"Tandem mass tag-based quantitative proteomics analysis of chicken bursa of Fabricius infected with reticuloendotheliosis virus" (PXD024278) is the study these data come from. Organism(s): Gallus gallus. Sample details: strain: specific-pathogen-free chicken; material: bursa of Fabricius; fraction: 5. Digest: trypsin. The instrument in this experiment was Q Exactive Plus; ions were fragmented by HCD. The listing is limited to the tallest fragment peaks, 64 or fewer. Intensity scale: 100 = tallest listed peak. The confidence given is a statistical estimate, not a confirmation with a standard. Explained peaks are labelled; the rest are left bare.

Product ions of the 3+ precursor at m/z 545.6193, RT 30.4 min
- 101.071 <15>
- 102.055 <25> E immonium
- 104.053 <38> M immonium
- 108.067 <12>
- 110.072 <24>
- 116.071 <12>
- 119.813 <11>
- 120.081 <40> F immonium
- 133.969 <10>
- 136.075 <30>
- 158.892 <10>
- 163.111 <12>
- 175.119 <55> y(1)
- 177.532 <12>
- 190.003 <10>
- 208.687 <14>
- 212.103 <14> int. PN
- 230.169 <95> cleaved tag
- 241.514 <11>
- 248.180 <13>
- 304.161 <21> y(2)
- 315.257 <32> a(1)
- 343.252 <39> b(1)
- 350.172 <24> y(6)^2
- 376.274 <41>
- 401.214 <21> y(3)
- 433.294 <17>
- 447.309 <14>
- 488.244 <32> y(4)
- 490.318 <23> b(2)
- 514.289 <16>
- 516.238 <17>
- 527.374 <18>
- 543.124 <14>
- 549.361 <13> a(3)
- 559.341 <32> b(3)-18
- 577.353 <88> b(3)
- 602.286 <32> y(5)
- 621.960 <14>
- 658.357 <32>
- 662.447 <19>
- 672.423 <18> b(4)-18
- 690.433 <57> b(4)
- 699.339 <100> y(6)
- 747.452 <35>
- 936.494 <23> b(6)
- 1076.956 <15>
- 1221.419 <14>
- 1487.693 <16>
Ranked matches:
1. [TMT6plex]-LFSLMDPNSPER (0.99)
Elemental formula: C69[13C]4H116N17[15N]O22S | Monoisotopic mass: 1633.8337 Da | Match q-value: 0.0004 | From protein: Golgi to ER traffic protein 4 homolog (GET4, Q5ZKG8) | Residues: 111-122 | Taxon: Gallus gallus | Neutral mass: 1633.836 Da